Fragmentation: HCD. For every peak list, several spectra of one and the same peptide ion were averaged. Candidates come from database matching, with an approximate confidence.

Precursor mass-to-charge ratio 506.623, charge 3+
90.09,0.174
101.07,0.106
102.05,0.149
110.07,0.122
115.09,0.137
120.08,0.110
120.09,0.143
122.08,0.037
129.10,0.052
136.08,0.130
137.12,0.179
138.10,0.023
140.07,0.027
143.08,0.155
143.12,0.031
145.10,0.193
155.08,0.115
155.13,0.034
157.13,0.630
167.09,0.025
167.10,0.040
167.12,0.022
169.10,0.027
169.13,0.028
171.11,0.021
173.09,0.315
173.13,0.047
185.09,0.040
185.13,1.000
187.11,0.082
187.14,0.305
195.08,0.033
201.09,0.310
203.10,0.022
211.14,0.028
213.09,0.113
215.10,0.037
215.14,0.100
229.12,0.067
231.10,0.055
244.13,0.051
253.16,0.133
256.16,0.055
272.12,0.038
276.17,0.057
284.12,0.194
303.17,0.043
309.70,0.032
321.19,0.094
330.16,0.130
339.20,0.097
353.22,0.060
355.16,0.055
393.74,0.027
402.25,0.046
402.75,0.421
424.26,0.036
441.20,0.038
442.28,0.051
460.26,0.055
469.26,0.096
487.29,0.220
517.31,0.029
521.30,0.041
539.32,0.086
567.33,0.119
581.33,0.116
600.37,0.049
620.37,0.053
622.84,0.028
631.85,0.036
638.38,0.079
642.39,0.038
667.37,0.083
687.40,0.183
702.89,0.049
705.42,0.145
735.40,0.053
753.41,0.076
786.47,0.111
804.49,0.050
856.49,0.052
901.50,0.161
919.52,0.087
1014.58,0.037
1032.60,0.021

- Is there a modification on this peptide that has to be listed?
  Yes, modified as follows: a heavy SILAC label on R13 and a heavy SILAC label on R14.

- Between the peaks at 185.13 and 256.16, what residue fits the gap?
  Taking the difference yields 71.03, in agreement with alanine (A), residue mass 71.04.

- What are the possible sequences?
  LAAETIDVSLPGR(+10.01)R(+10.01) (confidence 99%)

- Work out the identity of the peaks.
  immonium E: 102.05
AA-CO internal: 115.09
AA internal: 143.08
PG internal: 155.08
a2: 157.13
b2-H2O: 167.12
VS-H2O internal: 169.10
AE-CO internal: 173.09
b2: 185.13
VS internal: 187.11
TI-CO internal: 187.14
AE internal: 201.09
ET-CO internal: 203.10
LP internal: 211.14
ET-H2O internal: 213.09
DV internal: 215.10
TI internal: 215.14
ID internal: 229.12
ET internal: 231.10
y4++: 253.16
b3: 256.16
AAE internal: 272.12
y5++: 309.70
PGR(+10.01) internal: 321.19
TID internal: 330.16
y6++: 353.22
y7-H2O++: 393.74
y7++: 402.75
y8++: 460.26
y10++: 567.33
b6-H2O: 581.33
y11-H2O++: 622.84
y11++: 631.85
b13++: 667.37
y13++: 702.89
y6: 705.42
y7: 804.49
y8: 919.52
y9: 1032.60

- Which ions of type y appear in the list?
  y4, y5, y6, y7, y8, y9, y10, y11 and y13.

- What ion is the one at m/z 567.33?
  The peak at m/z 567.33 comes from y10++, that is, the last 10 residues (TIDVSLPGRR), charge 2+.

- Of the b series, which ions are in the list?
  b2, b3 and b13.